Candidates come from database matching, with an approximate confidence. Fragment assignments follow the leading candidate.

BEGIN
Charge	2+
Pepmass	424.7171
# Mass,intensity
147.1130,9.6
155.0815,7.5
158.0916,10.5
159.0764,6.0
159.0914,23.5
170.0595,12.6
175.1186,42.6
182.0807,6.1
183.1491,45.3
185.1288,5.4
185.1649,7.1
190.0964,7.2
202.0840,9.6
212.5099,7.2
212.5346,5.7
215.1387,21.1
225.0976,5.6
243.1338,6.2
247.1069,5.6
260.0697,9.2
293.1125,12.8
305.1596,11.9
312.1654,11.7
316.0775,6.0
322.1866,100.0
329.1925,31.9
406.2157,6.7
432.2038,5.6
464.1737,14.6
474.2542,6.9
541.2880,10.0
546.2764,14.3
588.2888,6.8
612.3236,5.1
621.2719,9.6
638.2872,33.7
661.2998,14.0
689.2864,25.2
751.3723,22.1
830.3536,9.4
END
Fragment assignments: 158.0916: y1-NH3, 175.1186: y1, 183.1491: a2, 202.0840: internal NS, 305.1596: y2-NH3, 322.1866: y2, 621.2719: y5-NH3, 638.2872: y5, 751.3723: y6
Proposed peptides:
1. PINSDFR	highly likely, 95%
Modified residues: none | Chemical formula: C37H57N11O12 | Calculated monoisotopic mass: 847.4188 Da | Precursor mass error: +1.0 ppm | Cleavages seen: 4 of 6 | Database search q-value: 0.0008 | Protein: E3 SUMO-protein ligase RanBP2 (RANBP2, P49792) | Taxon: Homo sapiens

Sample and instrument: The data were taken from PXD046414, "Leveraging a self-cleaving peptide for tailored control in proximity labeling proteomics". The sample is from Homo sapiens. Experimental condition: material: cells; extract: streptavidin pull-down of biotinylated proteins. Digestion of the proteins employed trypsin. Mass spectrometer used: Q Exactive HF. These are deconvoluted peaks, so an ion of higher charge, the precursor included, can appear at its 1+ m/z.